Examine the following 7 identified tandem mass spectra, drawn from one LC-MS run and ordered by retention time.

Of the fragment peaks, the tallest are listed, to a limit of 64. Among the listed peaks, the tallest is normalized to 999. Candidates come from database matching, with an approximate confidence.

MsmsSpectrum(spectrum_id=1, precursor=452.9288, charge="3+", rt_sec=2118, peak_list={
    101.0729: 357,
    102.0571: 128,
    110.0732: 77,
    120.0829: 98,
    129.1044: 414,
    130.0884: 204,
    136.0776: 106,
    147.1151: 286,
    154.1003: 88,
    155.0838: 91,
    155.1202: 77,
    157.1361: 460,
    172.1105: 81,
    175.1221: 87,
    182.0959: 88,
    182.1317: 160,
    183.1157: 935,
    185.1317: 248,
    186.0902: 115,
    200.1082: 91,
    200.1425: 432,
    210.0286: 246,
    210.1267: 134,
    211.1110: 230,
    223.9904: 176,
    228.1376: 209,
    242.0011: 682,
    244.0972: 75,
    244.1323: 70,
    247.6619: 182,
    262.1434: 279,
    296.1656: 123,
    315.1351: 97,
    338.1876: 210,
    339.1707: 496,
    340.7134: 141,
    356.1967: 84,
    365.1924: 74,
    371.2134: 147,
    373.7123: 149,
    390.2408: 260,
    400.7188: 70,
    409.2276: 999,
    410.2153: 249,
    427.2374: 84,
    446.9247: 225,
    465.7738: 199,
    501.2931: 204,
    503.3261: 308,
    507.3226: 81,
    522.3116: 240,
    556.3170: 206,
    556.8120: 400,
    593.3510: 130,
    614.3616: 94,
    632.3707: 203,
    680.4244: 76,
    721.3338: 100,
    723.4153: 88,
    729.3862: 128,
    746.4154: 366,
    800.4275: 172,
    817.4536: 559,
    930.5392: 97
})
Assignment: QVQAIANEIKDK 0.99
Explained intensity: 69% | Protein match: Ribosomal silencing factor RsfS (rsfS, A0A2X0QDF1) | Location: 48-59 | Species: Brochothrix thermosphacta
Fragment annotation: y7++ (409.2276), y7 (817.4536), b3-NH3 (339.1707), internal AI-CO (157.1361), a2 (200.1425), y1-H2O (129.1044), y10-NH3++ (556.8120), y6 (746.4154), a1 (101.0729), y4 (503.3261), y1 (147.1151), y2 (262.1434), y3 (390.2408), internal AI (185.1317), b5-H2O (522.3116), b2-NH3 (211.1110), precursor-H2O+++ (446.9247), b3-H2O (338.1876), b2 (228.1376), y10-H2O++ (556.3170), y9++ (501.2931), y1-NH3 (130.0884), y5 (632.3707), y8++ (465.7738), y7-NH3 (800.4275), y6++ (373.7123), b2-H2O (210.1267), b6-H2O (593.3510), immonium E (102.0571), y6-NH3 (729.3862), internal AN (186.0902), y8 (930.5392), internal ANE (315.1351), y5-H2O (614.3616), b3 (356.1967), b4 (427.2374), internal NE (244.0972), y2-H2O (244.1323), y7-NH3++ (400.7188)

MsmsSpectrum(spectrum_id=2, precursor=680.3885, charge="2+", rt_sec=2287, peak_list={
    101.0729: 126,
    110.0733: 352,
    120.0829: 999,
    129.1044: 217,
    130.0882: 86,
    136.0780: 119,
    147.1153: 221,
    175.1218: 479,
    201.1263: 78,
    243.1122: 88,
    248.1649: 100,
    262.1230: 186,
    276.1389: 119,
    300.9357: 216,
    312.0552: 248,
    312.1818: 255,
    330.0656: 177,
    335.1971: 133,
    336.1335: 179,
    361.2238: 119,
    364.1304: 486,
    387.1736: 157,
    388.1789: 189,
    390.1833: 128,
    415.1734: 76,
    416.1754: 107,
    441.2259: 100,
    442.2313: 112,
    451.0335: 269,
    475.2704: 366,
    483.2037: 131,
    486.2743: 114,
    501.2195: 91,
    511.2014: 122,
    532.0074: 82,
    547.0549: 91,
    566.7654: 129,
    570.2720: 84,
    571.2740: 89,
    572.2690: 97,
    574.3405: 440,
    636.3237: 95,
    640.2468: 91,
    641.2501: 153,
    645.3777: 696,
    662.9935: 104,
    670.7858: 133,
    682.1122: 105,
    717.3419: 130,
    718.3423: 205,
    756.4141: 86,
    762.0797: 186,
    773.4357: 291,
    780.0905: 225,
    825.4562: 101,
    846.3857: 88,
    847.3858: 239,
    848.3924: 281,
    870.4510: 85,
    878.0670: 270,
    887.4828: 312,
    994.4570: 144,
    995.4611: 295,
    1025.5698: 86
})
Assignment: RDTIPIETVSTK 0.90
Explained intensity: 9%
Fragment annotation: y1 (147.1153), y1-H2O (129.1044), y3 (335.1971), b4 (486.2743), b7 (825.4562), y2 (248.1649), b9 (1025.5698), y1-NH3 (130.0882)

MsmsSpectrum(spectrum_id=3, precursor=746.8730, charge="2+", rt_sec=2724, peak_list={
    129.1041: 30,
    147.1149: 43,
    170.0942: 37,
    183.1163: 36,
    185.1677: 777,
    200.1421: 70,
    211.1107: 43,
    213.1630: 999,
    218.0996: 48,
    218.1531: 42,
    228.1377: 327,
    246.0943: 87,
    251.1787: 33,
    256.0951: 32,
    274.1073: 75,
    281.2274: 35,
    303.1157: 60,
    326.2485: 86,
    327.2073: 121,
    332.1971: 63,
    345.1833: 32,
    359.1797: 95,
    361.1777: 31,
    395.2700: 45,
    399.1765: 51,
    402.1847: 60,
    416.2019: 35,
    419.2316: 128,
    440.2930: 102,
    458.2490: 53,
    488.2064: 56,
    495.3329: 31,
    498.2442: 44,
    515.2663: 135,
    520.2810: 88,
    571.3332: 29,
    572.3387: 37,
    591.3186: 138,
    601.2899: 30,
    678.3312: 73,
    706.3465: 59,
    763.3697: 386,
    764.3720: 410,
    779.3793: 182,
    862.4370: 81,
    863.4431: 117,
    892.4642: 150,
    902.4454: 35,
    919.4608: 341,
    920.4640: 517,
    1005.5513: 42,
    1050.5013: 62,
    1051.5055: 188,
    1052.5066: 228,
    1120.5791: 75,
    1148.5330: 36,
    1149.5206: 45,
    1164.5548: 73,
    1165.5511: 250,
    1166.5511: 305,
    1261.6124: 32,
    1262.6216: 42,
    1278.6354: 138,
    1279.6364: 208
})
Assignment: ASDVDIITYPENR 0.90
Explained intensity: 10%
Fragment annotation: y6 (779.3793), y7 (892.4642), y4 (515.2663), b3 (274.1073), y9 (1120.5791), y5 (678.3312), b5 (488.2064), y8 (1005.5513), b3-H2O (256.0951), b6 (601.2899)
Apparently also in the isolation window: IVINMGVGDATSNAK [z=2] - y1 (147.1149), b2 (213.1630), y2 (218.1531), b3 (326.2485), y3 (332.1971), y4 (419.2316), b4 (440.2930), y5 (520.2810), b5 (571.3332), y6 (591.3186), y7 (706.3465), y8 (763.3697), y9 (862.4370), y10 (919.4608), y11 (1050.5013), y12 (1164.5548)

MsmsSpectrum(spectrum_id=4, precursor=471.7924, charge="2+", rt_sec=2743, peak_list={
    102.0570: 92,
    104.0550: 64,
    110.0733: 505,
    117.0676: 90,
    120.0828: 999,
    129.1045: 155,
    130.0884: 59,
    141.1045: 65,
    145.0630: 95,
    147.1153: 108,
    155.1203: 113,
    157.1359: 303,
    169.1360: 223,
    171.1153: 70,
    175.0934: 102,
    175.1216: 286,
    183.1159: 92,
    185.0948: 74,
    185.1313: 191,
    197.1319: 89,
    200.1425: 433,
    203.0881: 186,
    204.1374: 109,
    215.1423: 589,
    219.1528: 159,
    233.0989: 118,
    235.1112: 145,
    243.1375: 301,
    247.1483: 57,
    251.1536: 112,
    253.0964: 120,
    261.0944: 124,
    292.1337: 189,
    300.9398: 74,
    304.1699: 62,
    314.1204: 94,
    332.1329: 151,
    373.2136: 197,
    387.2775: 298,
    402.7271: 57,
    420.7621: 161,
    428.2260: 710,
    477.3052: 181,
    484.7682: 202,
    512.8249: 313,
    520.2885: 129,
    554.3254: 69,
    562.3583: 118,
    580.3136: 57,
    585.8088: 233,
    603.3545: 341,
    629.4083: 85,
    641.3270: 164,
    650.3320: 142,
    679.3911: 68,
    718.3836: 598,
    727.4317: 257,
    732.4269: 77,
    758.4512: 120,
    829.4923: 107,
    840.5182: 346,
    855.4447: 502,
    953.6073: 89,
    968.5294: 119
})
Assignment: IAELVLER 0.85; alternatively something else 0.15
Explained intensity: 10%
Fragment annotation: a2 (157.1359), y1 (175.1216), b2 (185.1313), y6 (758.4512), y7 (829.4923), immonium E (102.0570), y5 (629.4083), y2 (304.1699)
Apparently also in the isolation window: SGFVAIIGRPNVGK [z=3] - b2 (145.0630), y1 (147.1153), y2 (204.1374), b3 (292.1337), y7 (727.4317), y8 (840.5182), y9 (953.6073)

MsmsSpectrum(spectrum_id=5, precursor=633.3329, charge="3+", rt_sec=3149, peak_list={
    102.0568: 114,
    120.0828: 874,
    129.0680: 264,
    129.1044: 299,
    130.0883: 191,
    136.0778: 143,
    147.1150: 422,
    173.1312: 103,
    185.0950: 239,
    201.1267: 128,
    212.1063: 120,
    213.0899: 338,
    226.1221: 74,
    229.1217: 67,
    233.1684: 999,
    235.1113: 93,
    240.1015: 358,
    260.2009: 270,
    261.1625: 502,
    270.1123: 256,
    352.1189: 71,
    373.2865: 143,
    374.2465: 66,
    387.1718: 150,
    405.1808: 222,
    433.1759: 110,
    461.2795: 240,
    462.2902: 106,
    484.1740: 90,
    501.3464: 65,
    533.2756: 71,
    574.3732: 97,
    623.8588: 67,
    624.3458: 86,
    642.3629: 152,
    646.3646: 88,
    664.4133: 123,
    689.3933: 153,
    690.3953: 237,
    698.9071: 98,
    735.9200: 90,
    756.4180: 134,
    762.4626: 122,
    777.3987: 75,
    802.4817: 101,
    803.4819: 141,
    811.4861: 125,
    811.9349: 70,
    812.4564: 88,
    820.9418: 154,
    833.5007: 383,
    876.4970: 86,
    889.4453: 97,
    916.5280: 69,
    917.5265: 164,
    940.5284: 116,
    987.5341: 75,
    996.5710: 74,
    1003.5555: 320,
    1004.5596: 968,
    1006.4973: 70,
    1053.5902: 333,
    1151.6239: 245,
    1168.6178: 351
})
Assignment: EQEDLTNKEFYQLLK 0.99
Explained intensity: 33%
Fragment annotation: immonium F (120.0828), y1 (147.1150), b2-H2O (240.1015), y1-H2O (129.1044), y2 (260.2009), y11-NH3++ (690.3953), y1-NH3 (130.0883), y13++ (820.9418), y10++ (642.3629), immonium Y (136.0778), y3 (373.2865), y12++ (756.4180), y6 (811.4861), y5 (664.4133), y7 (940.5284), a1 (102.0568), y11++ (698.9071), b4-H2O (484.1740), y13-H2O++ (811.9349), y4 (501.3464)
Apparently also in the isolation window: IFSNLDISLNK [z=2] - b2 (261.1625), y3 (374.2465), y4 (461.2795), y6 (689.3933), y7 (802.4817), y8 (916.5280), b9 (1003.5555)

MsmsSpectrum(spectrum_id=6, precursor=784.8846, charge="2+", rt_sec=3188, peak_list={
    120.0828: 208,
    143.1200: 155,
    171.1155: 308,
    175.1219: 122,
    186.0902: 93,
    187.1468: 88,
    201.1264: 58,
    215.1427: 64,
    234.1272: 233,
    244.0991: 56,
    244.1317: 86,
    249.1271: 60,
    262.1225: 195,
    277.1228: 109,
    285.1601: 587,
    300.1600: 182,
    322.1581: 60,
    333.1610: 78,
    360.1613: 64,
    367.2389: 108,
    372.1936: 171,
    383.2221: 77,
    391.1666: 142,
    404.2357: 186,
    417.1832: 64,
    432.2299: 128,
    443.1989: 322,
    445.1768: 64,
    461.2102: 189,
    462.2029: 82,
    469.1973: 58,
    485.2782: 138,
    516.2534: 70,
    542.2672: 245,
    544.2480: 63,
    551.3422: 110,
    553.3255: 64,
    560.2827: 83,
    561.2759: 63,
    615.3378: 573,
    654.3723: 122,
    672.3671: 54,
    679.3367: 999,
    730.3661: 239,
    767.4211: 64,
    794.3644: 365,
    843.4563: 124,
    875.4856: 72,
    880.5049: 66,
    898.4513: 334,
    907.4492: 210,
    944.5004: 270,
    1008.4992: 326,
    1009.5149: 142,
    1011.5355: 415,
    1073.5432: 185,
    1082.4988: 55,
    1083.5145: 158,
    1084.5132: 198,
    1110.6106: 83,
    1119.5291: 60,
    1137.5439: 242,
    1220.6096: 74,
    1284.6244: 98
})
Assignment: VANFETLDPLM[+15.9949]M[+15.9949]R 0.99
Explained intensity: 56%
Fragment annotation: y5 (679.3367), b3 (285.1601), y5-CH4SO (615.3378), y6 (794.3644), y8 (1008.4992), b2 (171.1155), y8-CH4SO (944.5004), y9 (1137.5439), y6-CH4SO (730.3661), y7 (907.4492), immonium F (120.0828), a4 (404.2357), y9-CH4SO (1073.5432), a2 (143.1200), internal NFE (391.1666), b4 (432.2299), y7-CH4SO (843.4563), y1 (175.1219), y10 (1284.6244), internal ANFE (462.2029), internal ANF (333.1610), y10-CH4SO (1220.6096), b5-NH3 (544.2480), b5 (561.2759), y2 (322.1581), y9-H2O (1119.5291), y3 (469.1973)

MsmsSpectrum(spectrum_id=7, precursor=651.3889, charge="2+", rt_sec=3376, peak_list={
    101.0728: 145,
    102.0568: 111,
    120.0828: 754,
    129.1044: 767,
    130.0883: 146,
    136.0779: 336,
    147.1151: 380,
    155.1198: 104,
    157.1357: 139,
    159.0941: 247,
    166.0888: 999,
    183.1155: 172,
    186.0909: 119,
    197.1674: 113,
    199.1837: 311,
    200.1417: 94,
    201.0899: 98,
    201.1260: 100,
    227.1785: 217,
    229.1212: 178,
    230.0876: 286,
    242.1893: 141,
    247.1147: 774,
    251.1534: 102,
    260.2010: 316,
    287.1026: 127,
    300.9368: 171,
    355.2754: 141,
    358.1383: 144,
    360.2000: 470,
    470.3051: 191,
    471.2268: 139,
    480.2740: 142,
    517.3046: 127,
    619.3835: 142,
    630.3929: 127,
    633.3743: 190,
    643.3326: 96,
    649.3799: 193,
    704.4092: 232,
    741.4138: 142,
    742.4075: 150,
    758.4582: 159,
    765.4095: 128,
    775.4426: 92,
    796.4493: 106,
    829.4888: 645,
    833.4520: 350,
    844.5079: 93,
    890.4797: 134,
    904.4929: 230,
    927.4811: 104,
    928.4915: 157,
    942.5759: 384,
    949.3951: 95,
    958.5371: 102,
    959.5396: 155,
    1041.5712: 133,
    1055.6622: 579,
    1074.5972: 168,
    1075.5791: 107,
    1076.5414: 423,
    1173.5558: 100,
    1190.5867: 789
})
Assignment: VM[+15.9949]LLAQLEQIK 0.99
Explained intensity: 36%
Fragment annotation: b2 (247.1147), y1-H2O (129.1044), y7 (829.4888), y9 (1055.6622), b3 (360.2000), y8 (942.5759), y1 (147.1151), y2 (260.2010), b2-CH4SO (183.1155), y6 (758.4582), y1-NH3 (130.0883), immonium Q (101.0728), y2-H2O (242.1893), y5 (630.3929), y4 (517.3046), immonium E (102.0568)

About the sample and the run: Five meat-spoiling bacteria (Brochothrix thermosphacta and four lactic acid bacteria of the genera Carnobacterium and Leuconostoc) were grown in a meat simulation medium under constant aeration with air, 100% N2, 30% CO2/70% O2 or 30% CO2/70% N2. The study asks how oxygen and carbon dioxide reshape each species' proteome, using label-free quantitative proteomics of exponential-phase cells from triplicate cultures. Enzymatic digestion was performed using trypsin. The peptide ions were fragmented by HCD; the mass spectrometer was Q Exactive HF-X.